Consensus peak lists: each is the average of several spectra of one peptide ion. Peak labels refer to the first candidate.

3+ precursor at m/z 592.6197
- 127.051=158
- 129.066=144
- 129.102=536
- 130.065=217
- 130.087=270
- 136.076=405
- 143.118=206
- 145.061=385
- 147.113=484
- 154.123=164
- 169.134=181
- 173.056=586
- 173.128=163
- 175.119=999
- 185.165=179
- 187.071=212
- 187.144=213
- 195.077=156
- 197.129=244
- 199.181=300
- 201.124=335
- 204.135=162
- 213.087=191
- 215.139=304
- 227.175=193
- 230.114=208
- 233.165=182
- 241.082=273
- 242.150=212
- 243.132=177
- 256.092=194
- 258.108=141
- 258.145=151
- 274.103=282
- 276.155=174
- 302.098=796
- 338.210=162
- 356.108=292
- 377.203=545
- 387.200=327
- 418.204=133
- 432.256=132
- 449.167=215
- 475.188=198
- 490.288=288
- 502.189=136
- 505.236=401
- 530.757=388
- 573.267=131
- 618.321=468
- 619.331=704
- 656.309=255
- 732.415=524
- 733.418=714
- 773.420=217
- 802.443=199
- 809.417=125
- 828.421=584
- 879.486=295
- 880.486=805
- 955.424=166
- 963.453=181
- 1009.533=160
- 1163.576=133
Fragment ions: 175.12 y1 | 173.06 b2 | 530.76 y9²⁺ | 145.06 a2 | 274.10 b3 | 256.09 b3-H2O | 963.45 y8
ID: DGTLISEPPSDFQVDR, probability 90%
Elemental formula: C76H118N20O29
Cleavages seen: 5 of 15
Species: Escherichia coli
Stretches of unproven order: D1-G2, L4-E7, P9-D15

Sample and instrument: Organism: Escherichia coli. Spectra were acquired by HCD fragmentation.